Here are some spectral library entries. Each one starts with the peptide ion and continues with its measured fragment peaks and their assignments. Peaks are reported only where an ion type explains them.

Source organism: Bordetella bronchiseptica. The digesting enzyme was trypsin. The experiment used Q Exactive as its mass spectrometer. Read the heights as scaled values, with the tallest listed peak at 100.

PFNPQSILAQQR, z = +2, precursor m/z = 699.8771
(120.081,100%) [immonium F]
(1040.583,82%) [y9]
(217.133,81%) [a2]
(245.128,63%) [b2]
(359.172,42%) [b3]
(815.475,38%) [y7]
(175.119,37%) [y1]
(615.357,30%) [y5]
(201.123,22%) [internal-SI]
(1154.626,21%) [y10]
(226.118,20%) [internal-PQ]
(101.071,19%) [immonium Q]
(502.274,17%) [y4]
(943.524,11%) [y8]
(728.441,11%) [y6]
(112.087,9%) [immonium R-NH3]
(158.092,7%) [y1-NH3]
(234.122,7%) [internal-FN-CO]
(262.117,7%) [internal-FN]
Certainty: high

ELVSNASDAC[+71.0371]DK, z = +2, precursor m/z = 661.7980
(215.139,100%) [a2]
(243.134,64%) [b2]
(129.103,43%) [y1-H2O]
(981.393,42%) [y9]
(436.185,24%) [y3]
(507.223,22%) [y4]
(147.113,20%) [y1]
(1080.465,19%) [y10]
(709.282,17%) [y6]
(894.360,17%) [y8]
(780.321,16%) [y7]
(225.124,13%) [b2-H2O]
(622.245,12%) [y5]
(187.108,12%) [internal-VS]
(102.056,9%) [a1]
(202.083,9%) [internal-SN]
(301.151,8%) [internal-VSN]
(158.093,7%) [internal-NA-CO]
(262.142,7%) [y2]
(324.191,7%) [b3-H2O]
(130.087,7%) [y1-NH3]
(169.097,7%) [internal-VS-H2O]
(256.092,6%) [internal-ASD-H2O]
(186.088,5%) [internal-NA]
(274.101,5%) [internal-ASD]
(342.201,4%) [b3]
Certainty: fairly high

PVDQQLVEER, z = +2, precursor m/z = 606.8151
(169.134,100%) [a2]
(1016.503,52%) [y8]
(175.119,36%) [y1]
(304.162,23%) [y2]
(197.129,21%) [b2]
(312.156,18%) [b3]
(645.359,17%) [y5]
(1115.576,16%) [y9]
(901.476,15%) [y7]
(773.418,14%) [y6]
(532.275,13%) [y4]
(101.071,12%) [immonium Q]
(884.454,11%) [y7-NH3]
(433.204,10%) [y3]
(158.092,8%) [y1-NH3]
(999.483,8%) [y8-NH3]
(244.093,7%) [internal-DQ]
(102.055,7%) [immonium E]
(372.151,6%) [internal-DQQ]
(185.165,6%) [internal-LV-CO]
(112.087,6%) [immonium R-NH3]
(440.214,6%) [b4]
(756.396,5%) [y6-NH3]
(216.098,5%) [internal-DQ-CO]
(485.237,5%) [internal-DQQL]
(213.159,4%) [internal-LV]
(215.103,3%) [internal-VD]
(187.107,3%) [internal-VD-CO]
Certainty: high

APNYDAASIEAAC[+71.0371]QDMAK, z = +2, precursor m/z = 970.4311
(212.103,100%) [internal-PN]
(141.102,79%) [a2]
(490.192,74%) [internal-PNYD]
(129.102,73%) [y1-H2O]
(1237.564,69%) [y11]
(136.075,66%) [immonium Y]
(766.317,62%) [y6]
(169.097,60%) [b2]
(1037.426,59%) [y9]
(561.230,55%) [b5]
(283.140,47%) [b3]
(1308.586,47%) [y12]
(1379.626,46%) [y13]
(418.208,45%) [a4]
(1494.641,45%) [y14]
(147.113,43%) [y1]
(908.396,40%) [y8]
(632.265,38%) [b6]
(837.362,38%) [y7]
(375.164,36%) [internal-PNY]
(250.118,34%) [internal-NY-CO]
(218.149,32%) [y2]
(130.086,31%) [y1-NH3]
(349.190,29%) [y3]
(592.277,29%) [y5]
(446.203,26%) [b4]
(544.208,22%) [b5-NH3]
(418.139,22%) [internal-C[+71.0371]QD]
(464.219,21%) [y4]
(1150.514,20%) [y10]
(101.071,19%) [immonium Q]
(703.301,19%) [b7]
(278.113,18%) [internal-NY]
(615.246,16%) [b6-NH3]
(201.125,15%) [y2-NH3]
(575.258,14%) [y5-NH3]
(244.093,13%) [internal-QD]
(184.109,13%) [internal-PN-CO]
(159.077,12%) [internal-AS]
Certainty: fairly high